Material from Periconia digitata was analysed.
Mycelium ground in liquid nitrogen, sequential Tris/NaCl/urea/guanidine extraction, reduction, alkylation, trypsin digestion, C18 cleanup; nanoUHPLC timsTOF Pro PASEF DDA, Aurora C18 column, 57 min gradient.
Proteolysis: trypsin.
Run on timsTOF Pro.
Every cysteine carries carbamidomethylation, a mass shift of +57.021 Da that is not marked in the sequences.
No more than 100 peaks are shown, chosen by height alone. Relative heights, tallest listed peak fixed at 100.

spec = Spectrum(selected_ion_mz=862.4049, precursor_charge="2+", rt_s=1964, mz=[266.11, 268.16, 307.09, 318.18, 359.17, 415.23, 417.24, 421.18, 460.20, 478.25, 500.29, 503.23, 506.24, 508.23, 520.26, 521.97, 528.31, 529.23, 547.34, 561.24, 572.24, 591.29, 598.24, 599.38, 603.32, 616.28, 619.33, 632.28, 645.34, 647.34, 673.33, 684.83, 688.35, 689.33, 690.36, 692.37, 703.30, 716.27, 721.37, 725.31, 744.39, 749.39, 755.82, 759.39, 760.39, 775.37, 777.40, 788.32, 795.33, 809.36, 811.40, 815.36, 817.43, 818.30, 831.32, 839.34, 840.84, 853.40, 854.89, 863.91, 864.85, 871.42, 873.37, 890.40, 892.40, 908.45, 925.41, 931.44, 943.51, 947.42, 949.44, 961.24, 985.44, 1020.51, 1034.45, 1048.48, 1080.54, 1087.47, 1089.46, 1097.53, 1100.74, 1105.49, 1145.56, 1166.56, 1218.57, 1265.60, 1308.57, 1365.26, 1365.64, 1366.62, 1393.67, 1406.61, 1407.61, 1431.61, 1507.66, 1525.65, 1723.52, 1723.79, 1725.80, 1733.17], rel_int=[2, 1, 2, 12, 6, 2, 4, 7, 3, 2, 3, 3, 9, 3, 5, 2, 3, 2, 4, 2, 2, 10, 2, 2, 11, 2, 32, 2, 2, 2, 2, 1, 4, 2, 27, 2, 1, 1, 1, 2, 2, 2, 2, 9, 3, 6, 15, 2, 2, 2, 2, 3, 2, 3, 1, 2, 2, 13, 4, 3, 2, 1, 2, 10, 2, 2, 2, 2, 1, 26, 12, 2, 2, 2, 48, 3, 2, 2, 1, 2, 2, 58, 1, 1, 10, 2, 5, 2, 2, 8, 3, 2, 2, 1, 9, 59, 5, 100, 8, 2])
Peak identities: y3 +NGK (318.18); y4 +V (417.24); y5 +W (603.32); y7 +GD (775.37); y8 +D (890.40); y9 +G (947.42); y10 +S (1034.45); y11 +A (1105.49); y12 +L (1218.57); y13 +F (1365.64); y14 +C (1525.65); b3 +VVC (359.17); b4 +F (506.24); b5 +L (619.33); b6 +A (690.36); b7 +S (777.40); b9 +GD (949.44); y8-17 (873.37); y11-18 (1087.47); y14-18 (1507.66); b7-18 (759.39); b9-18 (931.44); a4 (478.25); precursor-18^2+ (853.40); internal VCFL (520.26); b7-18 isotope (760.39)
Likeliest peptide: VVCFLASGDGDWVNGK (confidence 99%)
Calculated monoisotopic mass: 1722.8036 Da
Precursor error: -4.8 ppm
Explained intensity: 59%
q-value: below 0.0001
Protein: Uncharacterized protein (PDIGIT_LOCUS11645, A0A9W4UPB7)
Protein's organism: Periconia digitata
Residues whose order the peaks leave open: G10-D11, N14-K16